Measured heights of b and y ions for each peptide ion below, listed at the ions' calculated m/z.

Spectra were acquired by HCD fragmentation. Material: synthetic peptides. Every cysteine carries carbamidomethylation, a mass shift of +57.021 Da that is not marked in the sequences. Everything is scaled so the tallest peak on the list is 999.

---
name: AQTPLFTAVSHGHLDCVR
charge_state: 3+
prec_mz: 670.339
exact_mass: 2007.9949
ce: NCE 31
peaks:
- mz: 175.12
  intensity: 60
  ion: "y1"
- mz: 200.10
  intensity: 549
  ion: "b2"
- mz: 301.15
  intensity: 220
  ion: "b3"
- mz: 400.20
  intensity: 20
  ion: "y6++"
- mz: 428.71
  intensity: 30
  ion: "y7++"
- mz: 434.22
  intensity: 110
  ion: "y3"
- mz: 497.24
  intensity: 50
  ion: "y8++"
- mz: 540.75
  intensity: 90
  ion: "y9++"
- mz: 549.24
  intensity: 60
  ion: "y4"
- mz: 590.29
  intensity: 70
  ion: "y10++"
- mz: 625.81
  intensity: 130
  ion: "y11++"
- mz: 662.33
  intensity: 80
  ion: "y5"
- mz: 676.33
  intensity: 340
  ion: "y12++"
- mz: 749.86
  intensity: 619
  ion: "y13++"
- mz: 799.39
  intensity: 80
  ion: "y6"
- mz: 806.41
  intensity: 270
  ion: "y14++"
- mz: 854.93
  intensity: 999
  ion: "y15++"
- mz: 856.41
  intensity: 220
  ion: "y7"
- mz: 905.46
  intensity: 400
  ion: "y16++"
- mz: 993.47
  intensity: 150
  ion: "y8"
- mz: 1080.50
  intensity: 300
  ion: "y9"
- mz: 1179.57
  intensity: 100
  ion: "y10"
- mz: 1250.61
  intensity: 100
  ion: "y11"
- mz: 1351.65
  intensity: 80
  ion: "y12"
- mz: 1498.72
  intensity: 40
  ion: "y13"

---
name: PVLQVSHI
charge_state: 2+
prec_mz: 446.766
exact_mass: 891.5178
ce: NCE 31
peaks:
- mz: 132.10
  intensity: 300
  ion: "y1"
- mz: 197.13
  intensity: 999
  ion: "b2"
- mz: 228.13
  intensity: 90
  ion: "y4++"
- mz: 269.16
  intensity: 699
  ion: "y2"
- mz: 310.21
  intensity: 120
  ion: "b3"
- mz: 356.19
  intensity: 500
  ion: "y3"
- mz: 381.22
  intensity: 70
  ion: "b7++"
- mz: 438.27
  intensity: 140
  ion: "b4"
- mz: 455.26
  intensity: 280
  ion: "y4"
- mz: 583.32
  intensity: 290
  ion: "y5"
- mz: 624.37
  intensity: 100
  ion: "b6"
- mz: 696.40
  intensity: 849
  ion: "y6"
- mz: 795.47
  intensity: 360
  ion: "y7"

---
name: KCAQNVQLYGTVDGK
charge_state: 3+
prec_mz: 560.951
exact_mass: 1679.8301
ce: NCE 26
peaks:
- mz: 204.13
  intensity: 70
  ion: "y2"
- mz: 301.64
  intensity: 80
  ion: "b5++"
- mz: 319.16
  intensity: 100
  ion: "y3"
- mz: 351.17
  intensity: 250
  ion: "b6++"
- mz: 370.18
  intensity: 90
  ion: "y7++"
- mz: 415.20
  intensity: 80
  ion: "b7++"
- mz: 418.23
  intensity: 160
  ion: "y4"
- mz: 471.74
  intensity: 60
  ion: "b8++"
- mz: 488.23
  intensity: 60
  ion: "b4"
- mz: 519.28
  intensity: 70
  ion: "y5"
- mz: 576.30
  intensity: 859
  ion: "y6"
- mz: 602.27
  intensity: 689
  ion: "b5"
- mz: 701.34
  intensity: 350
  ion: "b6"
- mz: 739.36
  intensity: 999
  ion: "y7"
- mz: 829.40
  intensity: 340
  ion: "b7"
- mz: 852.45
  intensity: 709
  ion: "y8"
- mz: 942.48
  intensity: 210
  ion: "b8"
- mz: 980.50
  intensity: 270
  ion: "y9"

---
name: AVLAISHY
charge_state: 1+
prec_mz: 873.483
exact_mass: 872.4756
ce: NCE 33
peaks:
- mz: 171.11
  intensity: 190
  ion: "b2"
- mz: 284.20
  intensity: 619
  ion: "b3"
- mz: 319.14
  intensity: 999
  ion: "y2"
- mz: 355.23
  intensity: 909
  ion: "b4"
- mz: 406.17
  intensity: 899
  ion: "y3"
- mz: 468.32
  intensity: 160
  ion: "b5"
- mz: 519.26
  intensity: 270
  ion: "y4"
- mz: 555.35
  intensity: 90
  ion: "b6"
- mz: 590.29
  intensity: 220
  ion: "y5"
- mz: 703.38
  intensity: 160
  ion: "y6"

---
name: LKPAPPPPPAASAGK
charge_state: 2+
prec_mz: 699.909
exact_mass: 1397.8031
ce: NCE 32
peaks:
- mz: 204.13
  intensity: 20
  ion: "y2"
- mz: 242.19
  intensity: 40
  ion: "b2"
- mz: 349.70
  intensity: 20
  ion: "y8++"
- mz: 398.22
  intensity: 130
  ion: "y9++"
- mz: 410.28
  intensity: 20
  ion: "b4"
- mz: 446.75
  intensity: 140
  ion: "y10++"
- mz: 495.27
  intensity: 999
  ion: "y11++"
- mz: 530.79
  intensity: 10
  ion: "y12++"
- mz: 579.32
  intensity: 50
  ion: "y13++"
- mz: 601.33
  intensity: 20
  ion: "y7"
- mz: 643.37
  intensity: 30
  ion: "y14++"
- mz: 698.38
  intensity: 40
  ion: "y8"
- mz: 795.44
  intensity: 210
  ion: "y9"
- mz: 892.49
  intensity: 160
  ion: "y10"
- mz: 989.54
  intensity: 260
  ion: "y11"
- mz: 1060.58
  intensity: 20
  ion: "y12"
- mz: 1157.63
  intensity: 60
  ion: "y13"

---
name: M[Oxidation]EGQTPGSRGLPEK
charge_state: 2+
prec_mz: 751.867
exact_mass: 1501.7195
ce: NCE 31
peaks:
- mz: 147.11
  intensity: 148
  ion: "y1"
- mz: 276.16
  intensity: 55
  ion: "y2"
- mz: 277.09
  intensity: 259
  ion: "b2"
- mz: 334.11
  intensity: 111
  ion: "b3"
- mz: 373.21
  intensity: 611
  ion: "y3"
- mz: 462.17
  intensity: 148
  ion: "b4"
- mz: 470.76
  intensity: 55
  ion: "y9++"
- mz: 521.29
  intensity: 37
  ion: "y10++"
- mz: 543.31
  intensity: 37
  ion: "y5"
- mz: 563.21
  intensity: 148
  ion: "b5"
- mz: 613.83
  intensity: 185
  ion: "y12++"
- mz: 678.35
  intensity: 55
  ion: "y13++"
- mz: 699.41
  intensity: 19
  ion: "y6"
- mz: 786.45
  intensity: 19
  ion: "y7"
- mz: 843.47
  intensity: 55
  ion: "y8"
- mz: 940.52
  intensity: 999
  ion: "y9"
- mz: 1017.44
  intensity: 19
  ion: "b10"
- mz: 1041.57
  intensity: 296
  ion: "y10"
- mz: 1130.53
  intensity: 314
  ion: "b11"
- mz: 1169.63
  intensity: 55
  ion: "y11"
- mz: 1226.65
  intensity: 185
  ion: "y12"